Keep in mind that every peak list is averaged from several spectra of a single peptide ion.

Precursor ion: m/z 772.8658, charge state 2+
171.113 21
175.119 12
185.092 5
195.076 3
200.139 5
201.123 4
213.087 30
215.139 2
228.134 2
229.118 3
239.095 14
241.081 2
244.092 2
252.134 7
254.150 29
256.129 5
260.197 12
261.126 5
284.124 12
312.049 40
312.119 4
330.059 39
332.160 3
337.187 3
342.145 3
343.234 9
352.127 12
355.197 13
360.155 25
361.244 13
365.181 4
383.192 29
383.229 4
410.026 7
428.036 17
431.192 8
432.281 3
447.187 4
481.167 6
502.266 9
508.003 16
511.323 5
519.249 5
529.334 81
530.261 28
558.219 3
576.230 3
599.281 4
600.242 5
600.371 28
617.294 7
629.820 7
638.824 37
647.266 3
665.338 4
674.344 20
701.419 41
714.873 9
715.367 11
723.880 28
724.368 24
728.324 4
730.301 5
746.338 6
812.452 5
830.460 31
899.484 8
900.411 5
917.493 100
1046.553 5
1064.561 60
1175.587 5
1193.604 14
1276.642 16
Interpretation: VAT(ph)EFSETAPATLK (high, 99%)
Mods: phosphorylation on T3; Calculated mass: 1543.7171 Da; Explained intensity: 62%; Protein match: Phosphoglycerate kinase (pgk, P0A799); Location: 259-272; Protein's organism: Escherichia coli; Residues whose order the peaks leave open: V1-A2, L13-K14
Peak assignments: 260.197 (y2); 361.244 (y3); 432.281 (y4); 529.334 (y5); 600.371 (y6); 701.419 (y7); 830.460 (y8); 917.493 (y9); 1064.561 (y10); 1193.604 (y11); 171.113 (b2); 352.127 (b3); 481.167 (b4); 343.234 (y3-H2O); 511.323 (y5-H2O); 812.452 (y8-H2O); 899.484 (y9-H2O); 1046.553 (y10-H2O); 1175.587 (y11-H2O); 1276.642 (y12-H3PO4); 638.824 (y12-H3PO4 2+); 674.344 (y13-H3PO4 2+); 254.150 (b3-H3PO4); 383.192 (b4-H3PO4); 530.261 (b5-H3PO4); 617.294 (b6-H3PO4); 746.338 (b7-H3PO4); 723.880 (precursor-H3PO4 2+); 215.139 (int TL); 383.229 (int PATL)

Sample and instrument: The sample analysed here came from Escherichia coli. MS/MS fragmentation: HCD.